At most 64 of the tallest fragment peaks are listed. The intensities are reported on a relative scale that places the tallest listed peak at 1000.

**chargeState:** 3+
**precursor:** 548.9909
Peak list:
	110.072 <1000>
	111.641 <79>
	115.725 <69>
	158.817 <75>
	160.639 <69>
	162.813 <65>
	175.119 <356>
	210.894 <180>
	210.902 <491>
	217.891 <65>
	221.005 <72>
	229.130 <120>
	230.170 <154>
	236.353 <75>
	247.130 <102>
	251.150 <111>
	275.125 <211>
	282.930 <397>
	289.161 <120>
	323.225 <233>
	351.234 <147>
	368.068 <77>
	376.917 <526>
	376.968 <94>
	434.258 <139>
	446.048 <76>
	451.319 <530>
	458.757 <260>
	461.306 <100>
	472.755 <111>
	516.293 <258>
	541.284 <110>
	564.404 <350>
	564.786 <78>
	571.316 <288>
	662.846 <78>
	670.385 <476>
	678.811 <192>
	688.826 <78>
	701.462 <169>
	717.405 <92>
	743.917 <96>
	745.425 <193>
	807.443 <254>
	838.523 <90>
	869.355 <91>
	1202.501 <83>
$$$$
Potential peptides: {"[TMTpro]-EHVHHHLK[TMTpro]": 0.99}
Modifications: a TMTpro tag on the N-terminus and a TMTpro tag on K8 | Calculated monoisotopic mass: 1643.9505 Da | Precursor mass error: +0.2 ppm | Explained intensity: 45% | Bonds covered: 7 of 7 | Taxon: Python bivittatus | Precursor neutral mass: 1643.951 Da | Order not shown by the fragments: none
Fragment matches:
y1: 451.319
y2: 564.404
y3: 701.462
y3(2+): 351.234
y4: 838.523
b1: 434.258
b2: 571.316
b3: 670.385
b4: 807.443
b5(2+): 472.755
b6(2+): 541.284
int HH-CO: 247.130
int HL: 251.150
int HH: 275.125
imm(H): 110.072

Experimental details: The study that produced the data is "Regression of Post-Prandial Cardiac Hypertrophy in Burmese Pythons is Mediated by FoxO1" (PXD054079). The sample comes from Python bivittatus. Recorded for this sample: material: heart ventricle tissue; mixed: pooled feeding timepoints (TMT multiplex). Enzyme: trypsin. The measurements were made on Q Exactive HF-X. Charge deconvolution was applied to those fragments whose charge was readable.